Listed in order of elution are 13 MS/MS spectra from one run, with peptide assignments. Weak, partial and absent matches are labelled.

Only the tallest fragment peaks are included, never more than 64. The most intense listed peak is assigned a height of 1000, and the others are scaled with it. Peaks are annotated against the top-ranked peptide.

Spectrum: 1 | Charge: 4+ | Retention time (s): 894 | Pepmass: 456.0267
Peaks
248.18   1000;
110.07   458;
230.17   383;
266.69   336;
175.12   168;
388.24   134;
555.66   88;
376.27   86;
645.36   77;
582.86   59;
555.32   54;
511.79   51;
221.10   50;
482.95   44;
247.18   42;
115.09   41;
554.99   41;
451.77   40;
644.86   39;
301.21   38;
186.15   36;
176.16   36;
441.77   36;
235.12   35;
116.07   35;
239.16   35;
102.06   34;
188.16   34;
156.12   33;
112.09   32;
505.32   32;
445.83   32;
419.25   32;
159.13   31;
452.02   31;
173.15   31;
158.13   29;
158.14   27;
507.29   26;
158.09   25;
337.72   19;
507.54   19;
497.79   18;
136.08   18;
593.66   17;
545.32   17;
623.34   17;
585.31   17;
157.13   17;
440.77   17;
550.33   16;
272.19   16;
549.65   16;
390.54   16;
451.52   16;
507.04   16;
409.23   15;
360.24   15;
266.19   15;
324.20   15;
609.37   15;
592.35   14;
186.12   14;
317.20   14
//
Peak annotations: nothing assigned
Call: no confident match

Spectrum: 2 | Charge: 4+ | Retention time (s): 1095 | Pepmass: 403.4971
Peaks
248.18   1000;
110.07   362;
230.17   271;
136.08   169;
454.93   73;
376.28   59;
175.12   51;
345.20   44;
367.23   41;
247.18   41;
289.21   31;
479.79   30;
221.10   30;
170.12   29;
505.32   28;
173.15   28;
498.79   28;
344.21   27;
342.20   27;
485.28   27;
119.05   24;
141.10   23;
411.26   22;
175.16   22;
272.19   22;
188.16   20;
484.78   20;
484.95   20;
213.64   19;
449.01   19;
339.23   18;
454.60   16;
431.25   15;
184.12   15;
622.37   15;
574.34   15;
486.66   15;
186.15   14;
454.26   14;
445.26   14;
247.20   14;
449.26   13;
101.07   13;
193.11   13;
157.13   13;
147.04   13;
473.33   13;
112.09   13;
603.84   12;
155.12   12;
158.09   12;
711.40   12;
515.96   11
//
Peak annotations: nothing assigned
Call: unassigned

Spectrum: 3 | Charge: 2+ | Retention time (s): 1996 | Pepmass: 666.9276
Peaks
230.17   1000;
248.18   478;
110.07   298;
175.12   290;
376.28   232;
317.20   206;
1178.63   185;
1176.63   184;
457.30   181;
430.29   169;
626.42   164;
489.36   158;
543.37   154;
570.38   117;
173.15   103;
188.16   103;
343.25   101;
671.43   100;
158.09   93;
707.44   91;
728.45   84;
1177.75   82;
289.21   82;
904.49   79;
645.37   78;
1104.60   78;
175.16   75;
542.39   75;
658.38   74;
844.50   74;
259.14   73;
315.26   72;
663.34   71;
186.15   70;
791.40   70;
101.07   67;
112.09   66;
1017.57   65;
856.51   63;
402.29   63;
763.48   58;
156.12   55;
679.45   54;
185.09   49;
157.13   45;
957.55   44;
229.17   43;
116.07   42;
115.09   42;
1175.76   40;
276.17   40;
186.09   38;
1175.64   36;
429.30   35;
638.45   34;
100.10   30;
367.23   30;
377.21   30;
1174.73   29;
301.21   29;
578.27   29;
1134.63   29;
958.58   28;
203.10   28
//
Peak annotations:
376.28: y1 +K[+229.1629]
489.36: y2 +L
626.42: y3 +H
763.48: y4 +H
343.25: b1 +[+229.1629]-L
457.30: b2 +N
570.38: b3 +L
707.44: b4 +H
844.50: b5 +H
315.26: a1
429.30: a2
542.39: a3
679.45: a4
110.07: H immonium
230.17: intact tag
Call: [+229.1629]-LNLHHLK[+229.1629]
Match confidence: high, 85%
Theoretical neutral mass: 1331.8443 Da | Intensity explained: 40% | Stretches of unproven order: none

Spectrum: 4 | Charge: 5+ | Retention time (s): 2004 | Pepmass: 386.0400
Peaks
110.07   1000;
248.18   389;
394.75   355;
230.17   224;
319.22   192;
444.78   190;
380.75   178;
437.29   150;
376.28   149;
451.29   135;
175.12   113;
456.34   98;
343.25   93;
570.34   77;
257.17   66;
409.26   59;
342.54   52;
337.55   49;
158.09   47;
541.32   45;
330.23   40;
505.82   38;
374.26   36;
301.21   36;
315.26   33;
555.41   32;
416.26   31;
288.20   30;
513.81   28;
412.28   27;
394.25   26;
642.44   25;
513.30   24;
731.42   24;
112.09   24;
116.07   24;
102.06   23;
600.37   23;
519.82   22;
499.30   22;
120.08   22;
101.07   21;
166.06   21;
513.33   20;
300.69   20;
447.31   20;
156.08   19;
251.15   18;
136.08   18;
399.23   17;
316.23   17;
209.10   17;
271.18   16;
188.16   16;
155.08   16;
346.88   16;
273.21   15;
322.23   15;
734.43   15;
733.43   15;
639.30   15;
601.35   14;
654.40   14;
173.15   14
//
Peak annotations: nothing assigned
Call: no peptide assigned

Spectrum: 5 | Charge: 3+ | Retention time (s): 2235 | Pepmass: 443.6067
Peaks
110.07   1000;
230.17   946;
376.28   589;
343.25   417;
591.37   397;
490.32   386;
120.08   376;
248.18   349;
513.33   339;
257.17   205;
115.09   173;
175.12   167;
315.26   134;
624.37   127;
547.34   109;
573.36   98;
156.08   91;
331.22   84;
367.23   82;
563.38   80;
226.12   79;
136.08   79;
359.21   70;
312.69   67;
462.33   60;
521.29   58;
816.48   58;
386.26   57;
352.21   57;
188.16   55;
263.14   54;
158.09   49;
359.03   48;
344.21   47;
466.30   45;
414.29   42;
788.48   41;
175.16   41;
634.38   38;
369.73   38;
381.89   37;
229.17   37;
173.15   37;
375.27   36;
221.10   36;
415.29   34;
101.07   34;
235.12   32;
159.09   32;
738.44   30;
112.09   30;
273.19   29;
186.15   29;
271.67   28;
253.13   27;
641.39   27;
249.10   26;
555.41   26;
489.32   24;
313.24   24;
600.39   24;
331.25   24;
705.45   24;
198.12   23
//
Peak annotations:
376.28: y1 +K[+229.1629]
490.32: y2 +N
369.73: y4²⁺ +FT
331.22: b1 +[+229.1629]-T
591.37: b3 +IF
738.44: b4 +F
573.36: b3-H2O
563.38: a3
120.08: F immonium
230.17: intact tag
Call: [+229.1629]-TIFFTNK[+229.1629]
Match confidence: low, 45%

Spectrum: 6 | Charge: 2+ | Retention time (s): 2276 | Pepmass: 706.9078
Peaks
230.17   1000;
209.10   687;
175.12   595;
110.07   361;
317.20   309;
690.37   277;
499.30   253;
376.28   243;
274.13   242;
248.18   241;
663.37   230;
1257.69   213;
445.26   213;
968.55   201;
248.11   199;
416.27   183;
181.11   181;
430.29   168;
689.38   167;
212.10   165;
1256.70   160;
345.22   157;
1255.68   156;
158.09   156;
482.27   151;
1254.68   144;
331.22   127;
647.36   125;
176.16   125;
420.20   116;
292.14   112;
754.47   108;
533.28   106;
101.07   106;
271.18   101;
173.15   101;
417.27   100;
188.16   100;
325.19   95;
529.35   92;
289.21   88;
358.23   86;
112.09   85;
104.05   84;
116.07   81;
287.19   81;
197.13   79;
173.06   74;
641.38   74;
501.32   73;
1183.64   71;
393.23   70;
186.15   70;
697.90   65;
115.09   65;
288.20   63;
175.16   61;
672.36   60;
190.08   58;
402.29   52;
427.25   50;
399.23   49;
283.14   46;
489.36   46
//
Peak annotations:
175.12: y1 +R
288.20: y2 +L
345.22: y3 +G
968.55: y9
317.20: b1 +[+229.1629]-S
445.26: b2 +Q
641.38: b4 +PV
754.47: b5 +I
158.09: y1-NH3
271.18: y2-NH3
427.25: b2-H2O
289.21: a1
417.27: a2
697.90: parent-H2O²⁺
325.19: internal QPV
101.07: Q immonium
112.09: R-NH3 immonium
230.17: intact tag
Call: [+229.1629]-SQPVIGQEGLR
Match confidence: high, 95%
Theoretical neutral mass: 1411.7986 Da | Intensity explained: 35% | Stretches of unproven order: P3-V4, G6-E8

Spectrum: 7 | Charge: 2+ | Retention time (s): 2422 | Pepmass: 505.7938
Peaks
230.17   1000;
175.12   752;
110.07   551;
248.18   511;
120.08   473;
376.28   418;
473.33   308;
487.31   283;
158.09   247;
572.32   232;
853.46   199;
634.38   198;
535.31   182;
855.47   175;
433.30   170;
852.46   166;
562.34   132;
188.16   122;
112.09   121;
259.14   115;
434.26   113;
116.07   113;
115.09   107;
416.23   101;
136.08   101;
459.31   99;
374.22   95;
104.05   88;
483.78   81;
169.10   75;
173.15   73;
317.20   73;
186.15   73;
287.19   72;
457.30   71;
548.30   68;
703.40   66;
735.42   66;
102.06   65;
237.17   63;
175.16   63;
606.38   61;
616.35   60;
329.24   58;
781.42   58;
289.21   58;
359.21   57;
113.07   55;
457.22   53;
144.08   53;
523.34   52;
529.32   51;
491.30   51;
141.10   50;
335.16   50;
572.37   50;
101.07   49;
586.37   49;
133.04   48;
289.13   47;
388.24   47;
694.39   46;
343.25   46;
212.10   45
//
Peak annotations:
175.12: y1 +R
694.39: y6
317.20: b1 +[+229.1629]-S
374.22: b2 +G
487.31: b3 +L
634.38: b4 +F
735.42: b5 +T
158.09: y1-NH3
259.14: y2-NH3
289.21: a1
459.31: a3
606.38: a4
112.09: R-NH3 immonium
120.08: F immonium
230.17: intact tag
Call: [+229.1629]-SGLFTTR
Match confidence: moderate, 80%

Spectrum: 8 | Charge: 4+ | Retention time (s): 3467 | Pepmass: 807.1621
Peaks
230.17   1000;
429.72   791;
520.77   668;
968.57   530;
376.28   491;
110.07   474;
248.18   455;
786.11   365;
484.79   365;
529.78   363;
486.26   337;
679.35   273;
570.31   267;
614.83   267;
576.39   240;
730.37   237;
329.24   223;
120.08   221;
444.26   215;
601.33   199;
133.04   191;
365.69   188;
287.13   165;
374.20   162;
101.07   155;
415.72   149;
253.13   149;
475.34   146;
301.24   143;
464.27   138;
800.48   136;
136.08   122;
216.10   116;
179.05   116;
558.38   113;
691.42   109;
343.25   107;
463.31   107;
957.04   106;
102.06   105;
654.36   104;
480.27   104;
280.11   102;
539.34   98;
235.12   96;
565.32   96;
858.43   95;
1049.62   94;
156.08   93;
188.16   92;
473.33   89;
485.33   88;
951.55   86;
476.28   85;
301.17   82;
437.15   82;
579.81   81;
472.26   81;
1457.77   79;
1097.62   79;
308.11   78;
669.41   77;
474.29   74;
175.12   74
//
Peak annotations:
376.28: y1 +K[+229.1629]
475.34: y2 +V
464.27: b2 +[+229.1629]-AY
601.33: b3 +H
301.17: b3²⁺
730.37: b4 +E
365.69: b4²⁺
858.43: b5 +Q
429.72: b5²⁺
486.26: b6²⁺ +L
529.78: b7²⁺ +S
614.83: b9²⁺ +VA
679.35: b10²⁺ +E
520.77: b7-H2O²⁺
570.31: b8-H2O²⁺
216.10: internal TN
280.11: internal C[+57.0215]F-CO
287.13: internal TNA
308.11: internal C[+57.0215]F
437.15: internal C[+57.0215]FE
101.07: Q immonium
102.06: E immonium
110.07: H immonium
120.08: F immonium
133.04: C(cam) immonium
136.08: Y immonium
230.17: intact tag
Call: [+229.1629]-AYHEQLSVAEITNAC[+57.0215]FEPSNQMVK[+229.1629] with an M+1 precursor
Match confidence: low, 55%
Alternative assignments: [+229.1629]-AYHEQLSVAEITNAC[+57.0215]FEPANQM[+15.9949]VK[+229.1629] with an M+1 precursor (very low, 30%)
More than one sequence is compatible with the scan.

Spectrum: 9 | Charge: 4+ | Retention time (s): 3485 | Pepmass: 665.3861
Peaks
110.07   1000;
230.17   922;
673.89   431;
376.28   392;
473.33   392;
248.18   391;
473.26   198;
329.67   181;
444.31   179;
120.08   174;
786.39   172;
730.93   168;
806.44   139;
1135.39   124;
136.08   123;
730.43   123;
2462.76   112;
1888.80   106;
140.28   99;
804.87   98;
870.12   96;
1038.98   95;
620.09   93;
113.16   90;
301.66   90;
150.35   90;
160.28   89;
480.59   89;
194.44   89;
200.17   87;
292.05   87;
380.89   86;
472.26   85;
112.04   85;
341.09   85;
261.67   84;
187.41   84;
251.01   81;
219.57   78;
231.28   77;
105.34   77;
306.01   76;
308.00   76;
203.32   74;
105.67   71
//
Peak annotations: nothing assigned
Call: not identified

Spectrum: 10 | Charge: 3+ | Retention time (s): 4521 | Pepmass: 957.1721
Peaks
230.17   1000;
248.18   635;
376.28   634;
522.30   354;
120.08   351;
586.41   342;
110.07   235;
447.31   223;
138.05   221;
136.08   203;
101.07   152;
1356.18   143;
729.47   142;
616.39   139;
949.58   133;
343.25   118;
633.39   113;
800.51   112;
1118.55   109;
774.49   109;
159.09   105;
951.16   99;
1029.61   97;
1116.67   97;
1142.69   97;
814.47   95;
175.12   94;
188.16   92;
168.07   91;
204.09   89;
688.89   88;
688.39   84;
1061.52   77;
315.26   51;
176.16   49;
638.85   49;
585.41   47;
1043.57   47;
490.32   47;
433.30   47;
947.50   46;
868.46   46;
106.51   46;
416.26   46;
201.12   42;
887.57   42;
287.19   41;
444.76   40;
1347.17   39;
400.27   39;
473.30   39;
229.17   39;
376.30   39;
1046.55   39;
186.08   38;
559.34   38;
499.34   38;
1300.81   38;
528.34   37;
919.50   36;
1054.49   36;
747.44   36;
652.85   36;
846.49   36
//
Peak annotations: nothing assigned
Call: no peptide assigned

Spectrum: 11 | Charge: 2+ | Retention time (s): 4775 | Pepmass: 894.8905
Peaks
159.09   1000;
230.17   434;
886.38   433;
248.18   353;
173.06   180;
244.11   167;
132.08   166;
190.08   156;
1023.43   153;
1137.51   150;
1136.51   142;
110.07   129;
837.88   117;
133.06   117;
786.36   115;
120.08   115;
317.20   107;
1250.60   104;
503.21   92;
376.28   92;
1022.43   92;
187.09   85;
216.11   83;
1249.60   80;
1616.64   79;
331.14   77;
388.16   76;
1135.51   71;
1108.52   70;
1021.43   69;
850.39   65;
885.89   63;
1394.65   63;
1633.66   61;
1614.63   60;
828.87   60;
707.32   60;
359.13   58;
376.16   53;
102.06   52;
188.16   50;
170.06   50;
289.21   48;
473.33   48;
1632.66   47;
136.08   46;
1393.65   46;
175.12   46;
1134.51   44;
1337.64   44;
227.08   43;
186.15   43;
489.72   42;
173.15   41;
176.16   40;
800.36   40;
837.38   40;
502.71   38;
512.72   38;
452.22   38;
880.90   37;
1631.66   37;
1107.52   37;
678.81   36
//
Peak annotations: nothing assigned
Call: unknown

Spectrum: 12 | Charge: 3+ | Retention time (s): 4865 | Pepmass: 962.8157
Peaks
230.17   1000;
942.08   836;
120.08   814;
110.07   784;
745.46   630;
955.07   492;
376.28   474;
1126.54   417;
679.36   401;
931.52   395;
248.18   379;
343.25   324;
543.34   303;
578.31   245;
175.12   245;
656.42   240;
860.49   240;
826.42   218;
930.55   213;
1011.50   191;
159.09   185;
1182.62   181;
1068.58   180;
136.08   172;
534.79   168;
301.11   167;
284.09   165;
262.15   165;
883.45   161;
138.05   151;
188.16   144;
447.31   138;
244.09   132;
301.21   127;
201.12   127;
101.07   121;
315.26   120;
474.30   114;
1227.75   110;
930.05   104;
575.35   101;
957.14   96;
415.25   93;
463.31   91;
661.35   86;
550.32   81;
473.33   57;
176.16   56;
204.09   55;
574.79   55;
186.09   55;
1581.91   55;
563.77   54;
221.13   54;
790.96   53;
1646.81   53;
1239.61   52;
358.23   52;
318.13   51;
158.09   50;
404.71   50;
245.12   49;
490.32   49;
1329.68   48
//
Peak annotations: nothing assigned
Call: no peptide assigned

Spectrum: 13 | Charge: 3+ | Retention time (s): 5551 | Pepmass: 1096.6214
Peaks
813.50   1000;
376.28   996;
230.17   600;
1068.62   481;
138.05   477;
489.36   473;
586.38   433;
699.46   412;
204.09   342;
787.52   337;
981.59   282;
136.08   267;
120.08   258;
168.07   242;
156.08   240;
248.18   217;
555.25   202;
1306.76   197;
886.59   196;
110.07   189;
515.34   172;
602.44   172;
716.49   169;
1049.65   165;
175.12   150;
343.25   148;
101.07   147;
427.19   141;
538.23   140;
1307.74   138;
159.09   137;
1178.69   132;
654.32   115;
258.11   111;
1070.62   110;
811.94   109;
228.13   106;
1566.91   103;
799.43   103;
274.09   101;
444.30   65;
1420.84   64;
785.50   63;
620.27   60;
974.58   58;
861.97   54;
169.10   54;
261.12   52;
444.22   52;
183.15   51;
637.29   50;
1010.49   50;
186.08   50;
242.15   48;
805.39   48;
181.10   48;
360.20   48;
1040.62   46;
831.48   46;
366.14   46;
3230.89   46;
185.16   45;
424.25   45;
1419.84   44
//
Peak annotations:
376.28: y1 +K[+229.1629]
489.36: y2 +L
602.44: y3 +L
716.49: y4 +N
787.52: y5 +A
886.59: y6 +V
1049.65: y7 +Y
1178.69: y8 +E
1306.76: y9 +Q
1419.84: y10 +I
1566.91: y11 +F
343.25: b1 +[+229.1629]-I
444.30: b2 +T
515.34: b3 +A
586.38: b4 +A
699.46: b5 +L
813.50: b6 +N
981.59: b8 +PA
1068.62: b9 +S
785.50: a6
1040.62: a9
169.10: internal PA
228.13: internal LN
242.15: internal IQ
258.11: internal QE
427.19: internal PTNN
555.25: internal PTNNQ
654.32: internal PTNNQV
101.07: Q immonium
120.08: F immonium
136.08: Y immonium
230.17: intact tag
1420.84: y10 isotope
Call: [+229.1629]-ITAALNPASPTNNQVFIQEYVANLLK[+229.1629]
Match confidence: very high, 99%
Theoretical neutral mass: 3286.8331 Da | Intensity explained: 70% | Stretches of unproven order: P7-A8, P10-V15

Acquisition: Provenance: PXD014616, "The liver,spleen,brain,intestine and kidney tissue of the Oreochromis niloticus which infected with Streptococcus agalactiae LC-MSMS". The sample comes from Oreochromis niloticus niloticus. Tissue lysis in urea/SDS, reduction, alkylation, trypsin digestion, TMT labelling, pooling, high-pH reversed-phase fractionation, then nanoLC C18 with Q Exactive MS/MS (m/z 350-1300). Sample details: fraction: 10. Enzymatic digestion was performed using trypsin. Spectra were recorded on Q Exactive using HCD fragmentation.